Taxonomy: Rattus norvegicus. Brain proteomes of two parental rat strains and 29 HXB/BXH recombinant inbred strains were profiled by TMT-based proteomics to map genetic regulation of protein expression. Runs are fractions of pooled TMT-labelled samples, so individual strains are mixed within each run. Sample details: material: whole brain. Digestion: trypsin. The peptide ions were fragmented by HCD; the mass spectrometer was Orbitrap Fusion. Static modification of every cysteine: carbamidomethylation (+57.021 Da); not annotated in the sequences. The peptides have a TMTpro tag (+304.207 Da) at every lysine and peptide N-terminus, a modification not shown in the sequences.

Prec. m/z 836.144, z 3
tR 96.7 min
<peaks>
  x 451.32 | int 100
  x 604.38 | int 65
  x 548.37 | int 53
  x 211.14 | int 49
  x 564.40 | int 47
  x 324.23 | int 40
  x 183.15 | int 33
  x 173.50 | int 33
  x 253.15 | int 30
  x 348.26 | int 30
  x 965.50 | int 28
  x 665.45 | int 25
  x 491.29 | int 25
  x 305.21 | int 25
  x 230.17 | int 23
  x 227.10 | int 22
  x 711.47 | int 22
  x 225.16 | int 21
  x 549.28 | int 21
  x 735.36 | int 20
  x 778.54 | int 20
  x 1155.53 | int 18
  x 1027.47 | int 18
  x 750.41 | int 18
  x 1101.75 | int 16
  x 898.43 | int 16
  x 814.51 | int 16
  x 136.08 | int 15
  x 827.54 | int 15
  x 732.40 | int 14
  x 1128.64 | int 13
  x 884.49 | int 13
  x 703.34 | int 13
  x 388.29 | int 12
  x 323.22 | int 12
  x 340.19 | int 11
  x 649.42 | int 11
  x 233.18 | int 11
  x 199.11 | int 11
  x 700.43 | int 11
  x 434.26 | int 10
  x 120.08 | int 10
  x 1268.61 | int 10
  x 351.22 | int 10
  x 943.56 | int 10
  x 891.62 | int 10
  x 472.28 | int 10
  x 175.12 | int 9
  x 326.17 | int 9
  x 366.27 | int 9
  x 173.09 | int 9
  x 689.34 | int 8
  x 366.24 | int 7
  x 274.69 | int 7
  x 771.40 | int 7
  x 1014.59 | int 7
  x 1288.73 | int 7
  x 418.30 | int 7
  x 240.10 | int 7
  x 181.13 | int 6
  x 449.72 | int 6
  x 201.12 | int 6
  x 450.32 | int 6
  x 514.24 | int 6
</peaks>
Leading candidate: EDWYEQLHPLILTLK (prob. 99%)
Formula: C106[13C]14H186N22[15N]4O31
Share of listed intensity explained: 36%
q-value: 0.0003
Protein: Type II inositol 3,4-bisphosphate 4-phosphatase (Inpp4b, Q9QWG5)
Species: Rattus norvegicus
Order not shown by the fragments: P9-L10
Assigned peaks: 451.32: y1, 564.40: y2, 324.23: y3-H2O 2+, 665.45: y3, 305.21: cleaved tag, 549.28: b2, 735.36: b3, 778.54: y4, 1155.53: b6, 1027.47: b5, 1101.75: y7, 898.43: b4, 136.08: immonium Y, 703.34: b8 2+, 434.26: b1, 1268.61: b7, 891.62: y5
Likely co-fragmented peptide: WLPLEANPEVTNQFLK (3+), giving 604.38: b2, 711.47: y3, 814.51: b4, 943.56: b5, 1014.59: b6, 1128.64: b7